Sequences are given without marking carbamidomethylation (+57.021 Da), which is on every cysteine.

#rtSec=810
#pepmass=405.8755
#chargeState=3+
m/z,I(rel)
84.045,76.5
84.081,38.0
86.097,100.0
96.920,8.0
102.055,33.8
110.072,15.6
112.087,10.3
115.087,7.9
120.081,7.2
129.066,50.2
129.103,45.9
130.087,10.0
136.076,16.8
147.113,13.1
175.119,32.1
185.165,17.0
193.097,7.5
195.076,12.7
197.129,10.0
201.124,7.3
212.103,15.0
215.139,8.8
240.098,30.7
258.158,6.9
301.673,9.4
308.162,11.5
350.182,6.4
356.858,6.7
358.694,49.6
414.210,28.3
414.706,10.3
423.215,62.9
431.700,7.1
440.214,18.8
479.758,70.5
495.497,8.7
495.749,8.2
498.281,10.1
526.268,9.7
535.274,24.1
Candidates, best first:
1. EQLENSPSRR (confidence 99%)
Elemental formula: C48H82N18O19 | Theoretical neutral mass: 1214.6004 Da | Error: +3.5 ppm | Share of listed intensity explained: 61% | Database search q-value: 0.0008 | Protein: Cyclin-T1 (CCNT1, O60563) | Measured neutral mass: 1214.605 Da | Stretches of unproven order: E1-Q2, P7-R9
Fragment ions: L/I immonium = 86.097, E-18 immonium = 84.045, y8^2 = 479.758, y7^2 = 423.215, y6^2 = 358.694, a1 = 102.055, y1 = 175.119, b2-18 = 240.098, y7-18^2 = 414.210, y9-17^2 = 535.274, y7-17^2 = 414.706, R-17 immonium = 112.087, y4-17 = 498.281, y5^2 = 301.673, y4^2 = 258.158, y6-17^2 = 350.182

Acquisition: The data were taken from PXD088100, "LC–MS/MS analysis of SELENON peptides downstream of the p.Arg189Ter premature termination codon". Sample species: Homo sapiens. Recorded for this sample: strain: HEK293; material: cultured cells; genotype: expressing wild-type SELENON (FLAG-tagged); treatment: sodium selenite; dose: 1 µM; extract: FLAG immunoprecipitation, gel-separated. enzyme=trypsin. Measured on Q Exactive (HCD).